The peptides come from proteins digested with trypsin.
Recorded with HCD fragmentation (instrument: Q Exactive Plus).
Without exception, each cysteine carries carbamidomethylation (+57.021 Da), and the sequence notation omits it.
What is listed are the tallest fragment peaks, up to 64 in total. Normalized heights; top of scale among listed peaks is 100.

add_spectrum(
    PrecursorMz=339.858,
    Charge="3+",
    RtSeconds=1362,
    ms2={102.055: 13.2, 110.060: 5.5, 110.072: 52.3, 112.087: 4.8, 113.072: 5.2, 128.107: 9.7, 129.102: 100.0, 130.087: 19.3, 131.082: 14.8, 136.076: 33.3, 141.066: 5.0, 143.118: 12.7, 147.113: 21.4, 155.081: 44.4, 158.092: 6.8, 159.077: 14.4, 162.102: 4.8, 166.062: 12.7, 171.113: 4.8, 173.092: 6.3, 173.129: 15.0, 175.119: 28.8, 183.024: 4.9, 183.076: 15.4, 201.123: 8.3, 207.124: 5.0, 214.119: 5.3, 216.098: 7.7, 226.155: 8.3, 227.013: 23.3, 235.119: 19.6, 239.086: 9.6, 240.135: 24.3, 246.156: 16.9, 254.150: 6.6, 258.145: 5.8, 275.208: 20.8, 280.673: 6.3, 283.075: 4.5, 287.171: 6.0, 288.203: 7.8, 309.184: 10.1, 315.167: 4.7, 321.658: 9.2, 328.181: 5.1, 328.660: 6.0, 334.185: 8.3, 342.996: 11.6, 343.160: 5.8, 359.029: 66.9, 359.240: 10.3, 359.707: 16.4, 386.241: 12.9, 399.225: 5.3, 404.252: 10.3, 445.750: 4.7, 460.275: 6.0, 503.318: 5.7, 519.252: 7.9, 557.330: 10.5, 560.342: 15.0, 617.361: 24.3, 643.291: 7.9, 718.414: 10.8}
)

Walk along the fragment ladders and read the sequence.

The precursor, m/z 339.858 with charge state 3+, has neutral mass 1016.552 Da.

y series, C-terminal residue first, counted from water plus a proton (19.018):
y1 147.113: +128.095 = K
y2 275.208: +128.095 = K
y3 404.252: +129.044 = E
y4 503.318: +99.066 = V
y5 560.342: +57.024 = G
y6 617.361: +57.019 = G
y7 718.414: +101.053 = T
Difference between MH+ and the last y ion: 299.15 = a gap that could be L/I + W

These steps get as far as [gap 299.15]TGGVEKK, leaving the gaps open.

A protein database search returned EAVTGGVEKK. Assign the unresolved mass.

299.15 Da is EAV, whose residues add up to 299.148.
Whole peptide: calculated 1016.550 Da, measured 1016.552.

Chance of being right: 99%
What each peak is:
102.055  a1
129.102  y1-H2O
130.087  y1-NH3
147.113  y1
173.092  a2
183.076  b2-H2O
214.119  internal-GGV
216.098  internal-TGG
240.135  internal-VTG-H2O
258.145  internal-VTG
275.208  y2
280.673  y5^2
309.184  y6^2
315.167  internal-VTGG
334.185  parent-NH3^3
343.160  internal-GGVE
359.707  y7^2
386.241  y3-H2O
404.252  y3
503.318  y4
560.342  y5
617.361  y6
718.414  y7